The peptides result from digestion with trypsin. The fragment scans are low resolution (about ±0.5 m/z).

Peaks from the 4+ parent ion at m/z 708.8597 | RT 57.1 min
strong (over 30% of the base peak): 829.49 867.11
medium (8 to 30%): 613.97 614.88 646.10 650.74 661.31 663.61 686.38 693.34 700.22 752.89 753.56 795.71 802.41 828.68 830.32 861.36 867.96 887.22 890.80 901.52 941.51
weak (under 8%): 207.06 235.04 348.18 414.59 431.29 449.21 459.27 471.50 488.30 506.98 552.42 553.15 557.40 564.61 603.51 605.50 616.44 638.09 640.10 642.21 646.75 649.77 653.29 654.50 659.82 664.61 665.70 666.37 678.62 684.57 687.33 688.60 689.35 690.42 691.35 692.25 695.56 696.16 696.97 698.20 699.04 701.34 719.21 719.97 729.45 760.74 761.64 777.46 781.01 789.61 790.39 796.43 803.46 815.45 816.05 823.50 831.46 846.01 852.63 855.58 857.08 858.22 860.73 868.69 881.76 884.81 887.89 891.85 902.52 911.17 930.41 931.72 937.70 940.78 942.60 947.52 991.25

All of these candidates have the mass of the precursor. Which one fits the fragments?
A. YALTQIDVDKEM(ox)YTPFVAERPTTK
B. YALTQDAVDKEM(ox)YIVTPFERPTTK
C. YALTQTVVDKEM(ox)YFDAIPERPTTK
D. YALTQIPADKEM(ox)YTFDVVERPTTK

Candidate C: YALTQTVVDKEM(ox)YFDAIPERPTTK. Matching b and y ions: 13 for A, 15 for B, 25 for C and 16 for D.

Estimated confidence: almost certain, 99%
Annotated peaks: 941.51 (y8) | 686.38 (y17³⁺) | 752.89 (y19³⁺) | 795.71 (y20³⁺) | 829.49 (y21³⁺) | 867.11 (y22³⁺) | 235.04 (b2) | 348.18 (b3) | 449.21 (b4) | 661.31 (b6-NH3) | 942.60 (y8+i)